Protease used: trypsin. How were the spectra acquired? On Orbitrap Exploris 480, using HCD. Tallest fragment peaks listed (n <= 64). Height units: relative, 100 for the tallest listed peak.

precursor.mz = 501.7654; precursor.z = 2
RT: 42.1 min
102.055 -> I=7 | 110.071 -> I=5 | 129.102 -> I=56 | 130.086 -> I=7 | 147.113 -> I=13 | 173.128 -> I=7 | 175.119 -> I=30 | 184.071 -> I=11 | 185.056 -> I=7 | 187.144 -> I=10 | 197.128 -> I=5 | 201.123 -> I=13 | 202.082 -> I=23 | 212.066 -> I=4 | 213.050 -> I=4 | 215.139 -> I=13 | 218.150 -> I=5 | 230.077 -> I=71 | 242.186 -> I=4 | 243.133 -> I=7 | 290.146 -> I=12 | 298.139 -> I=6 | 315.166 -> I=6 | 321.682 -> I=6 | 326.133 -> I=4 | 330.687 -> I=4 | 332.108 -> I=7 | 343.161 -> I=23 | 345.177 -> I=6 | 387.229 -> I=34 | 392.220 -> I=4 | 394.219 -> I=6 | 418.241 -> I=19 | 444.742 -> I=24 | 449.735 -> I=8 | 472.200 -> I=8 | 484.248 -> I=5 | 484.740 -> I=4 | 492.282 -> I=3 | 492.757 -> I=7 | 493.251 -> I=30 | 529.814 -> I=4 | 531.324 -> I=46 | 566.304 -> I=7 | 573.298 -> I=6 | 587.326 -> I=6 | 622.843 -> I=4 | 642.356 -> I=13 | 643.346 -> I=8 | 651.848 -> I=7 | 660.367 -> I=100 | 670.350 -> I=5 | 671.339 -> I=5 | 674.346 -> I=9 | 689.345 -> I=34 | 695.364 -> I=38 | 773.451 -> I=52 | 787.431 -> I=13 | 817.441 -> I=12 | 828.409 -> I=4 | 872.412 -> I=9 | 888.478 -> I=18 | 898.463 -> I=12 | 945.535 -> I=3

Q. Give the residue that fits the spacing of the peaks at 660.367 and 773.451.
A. A gap of 113.084 fits leucine or isoleucine (L/I), residue mass 113.084.

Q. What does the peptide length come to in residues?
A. Peptide length = 8 residues.

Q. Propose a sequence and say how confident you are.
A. NDIELKDR (0.85) / NDLELKDR (0.10)
Leucine and isoleucine cannot be told apart here.

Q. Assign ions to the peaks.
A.
102.055 Imm-E
175.119 y1
202.082 a2
212.066 b2-18
213.050 b2-17
215.139 int(IE-28)
230.077 b2
242.186 int(LK)
243.133 int(IE)
290.146 y2
315.166 a3
321.682 y5-18^2
326.133 b3-17
330.687 y5^2
343.161 b3
387.229 y6^2
418.241 y3
444.742 y7^2
472.200 b4
492.757 precursor-18^2
493.251 precursor-17^2
531.324 y4
642.356 y5-18
643.346 y5-17
660.367 y5
773.451 y6
828.409 b7
888.478 y7

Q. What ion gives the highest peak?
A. m/z 660.367 is assigned as y5, that is, the last 5 residues (ELKDR), charge 1+.

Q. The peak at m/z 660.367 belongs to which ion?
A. m/z 660.367: y5, the last 5 residues (ELKDR), charge 1+.

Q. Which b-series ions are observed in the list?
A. b2, b3, b4 and b7.

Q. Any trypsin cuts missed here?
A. 1 in total, after K6.